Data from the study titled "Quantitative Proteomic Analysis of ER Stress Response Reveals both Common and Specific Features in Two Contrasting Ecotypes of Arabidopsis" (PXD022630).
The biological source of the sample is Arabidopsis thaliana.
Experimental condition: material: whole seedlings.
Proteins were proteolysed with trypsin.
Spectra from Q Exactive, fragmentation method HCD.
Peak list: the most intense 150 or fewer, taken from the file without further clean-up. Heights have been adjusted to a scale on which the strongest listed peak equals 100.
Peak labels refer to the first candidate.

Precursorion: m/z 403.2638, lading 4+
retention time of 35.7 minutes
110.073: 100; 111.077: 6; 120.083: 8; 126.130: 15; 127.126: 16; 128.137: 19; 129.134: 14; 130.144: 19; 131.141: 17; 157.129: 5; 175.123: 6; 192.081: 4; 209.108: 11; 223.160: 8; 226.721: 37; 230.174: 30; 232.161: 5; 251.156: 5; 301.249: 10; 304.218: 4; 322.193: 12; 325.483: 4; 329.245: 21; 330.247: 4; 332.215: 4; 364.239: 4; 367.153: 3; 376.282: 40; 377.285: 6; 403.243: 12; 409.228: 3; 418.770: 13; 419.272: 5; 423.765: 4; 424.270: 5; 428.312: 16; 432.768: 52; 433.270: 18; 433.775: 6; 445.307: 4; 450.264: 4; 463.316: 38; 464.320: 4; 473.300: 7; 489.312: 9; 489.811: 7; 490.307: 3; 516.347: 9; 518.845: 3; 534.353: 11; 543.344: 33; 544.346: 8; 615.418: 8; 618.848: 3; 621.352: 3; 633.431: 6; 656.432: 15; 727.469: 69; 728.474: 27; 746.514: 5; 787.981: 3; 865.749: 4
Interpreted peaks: 110.073 [immonium H], 111.077 [immonium H M+1], 126.130 [tag reporter], 127.126 [tag reporter], 128.137 [tag reporter], 129.134 [tag reporter], 130.144 [tag reporter], 131.141 [tag reporter], 209.108 [internal AH], 223.160 [y_2-H2O^2+], 230.174 [cleaved tag], 232.161 [y_2^2+], 251.156 [internal HL], 301.249 [a_1], 322.193 [internal LAH], 329.245 [b_1], 330.247 [b_1 M+1], 376.282 [y_1], 377.285 [y_1 M+1], 423.765 [b_6-H2O^2+], 428.312 [b_2], 432.768 [b_6^2+], 433.270 [b_6^2+ M+1], 433.775 [b_6^2+ M+2], 445.307 [y_2-H2O], 463.316 [y_2], 464.320 [y_2 M+1], 489.312 [b_7^2+], 489.811 [b_7^2+ M+1], 490.307 [b_7^2+ M+2], 516.347 [y_3-H2O], 534.353 [y_3], 543.344 [b_3], 544.346 [b_3 M+1], 615.418 [y_4-H2O], 633.431 [y_4], 656.432 [b_4], 727.469 [b_5], 728.474 [b_5 M+1], 746.514 [y_5]
Leading candidate: (tmt)-VVDLAHLVASK(tmt)
Estimated probability: 99%
Alternative assignments: nothing close
Calculated monoisotopic mass: 1608.9969 Da
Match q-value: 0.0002